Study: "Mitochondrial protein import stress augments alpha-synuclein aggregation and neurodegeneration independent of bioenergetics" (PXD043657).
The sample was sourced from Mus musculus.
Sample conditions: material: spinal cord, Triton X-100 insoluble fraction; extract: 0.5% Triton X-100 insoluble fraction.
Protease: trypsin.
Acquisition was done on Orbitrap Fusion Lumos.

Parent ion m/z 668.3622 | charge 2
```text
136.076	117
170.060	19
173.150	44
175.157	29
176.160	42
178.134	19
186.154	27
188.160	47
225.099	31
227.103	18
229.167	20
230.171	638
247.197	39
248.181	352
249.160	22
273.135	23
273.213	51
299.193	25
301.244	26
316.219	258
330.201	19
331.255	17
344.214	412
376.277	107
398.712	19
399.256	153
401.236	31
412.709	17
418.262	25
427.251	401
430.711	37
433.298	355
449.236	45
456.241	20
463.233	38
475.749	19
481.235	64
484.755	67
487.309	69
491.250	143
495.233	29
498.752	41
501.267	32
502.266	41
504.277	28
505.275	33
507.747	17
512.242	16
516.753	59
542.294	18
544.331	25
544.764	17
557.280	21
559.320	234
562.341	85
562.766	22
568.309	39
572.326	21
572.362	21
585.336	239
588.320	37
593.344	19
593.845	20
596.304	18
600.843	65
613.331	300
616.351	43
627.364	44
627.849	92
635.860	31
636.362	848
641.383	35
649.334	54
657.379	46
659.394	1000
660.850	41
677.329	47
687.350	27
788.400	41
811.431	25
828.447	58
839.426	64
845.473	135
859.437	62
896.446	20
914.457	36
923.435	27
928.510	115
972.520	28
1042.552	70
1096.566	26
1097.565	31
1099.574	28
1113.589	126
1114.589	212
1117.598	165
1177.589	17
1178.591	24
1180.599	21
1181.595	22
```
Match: (+229.16)-NM(+15.99)WPEGK(+229.16), 0.99
Modifications: a TMT 6/10/11-plex tag on the N-terminus, oxidation on M2 and a TMT 6/10/11-plex tag on K7
Matched intensity: 56%
Protein match: Unconventional myosin-Id (Myo1d, Q5SYD0)
Species: Mus musculus
Annotation: whole tag at 230.171, a1 at 316.219, y4^2 at 330.201, b1 at 344.214, y1 at 376.277, b2-CH4SO at 427.251, y2 at 433.298, b2 at 491.250, y3-H2O at 544.331, y3 at 562.341, b3-CH4SO at 613.331, precursor-CH4SO^2 at 636.362, y4-H2O at 641.383, a3 at 649.334, y4 at 659.394, b3 at 677.329, y5-NH3 at 828.447, b5-CH4SO at 839.426, y5 at 845.473, b6-CH4SO at 896.446, y6-CH4SO at 928.510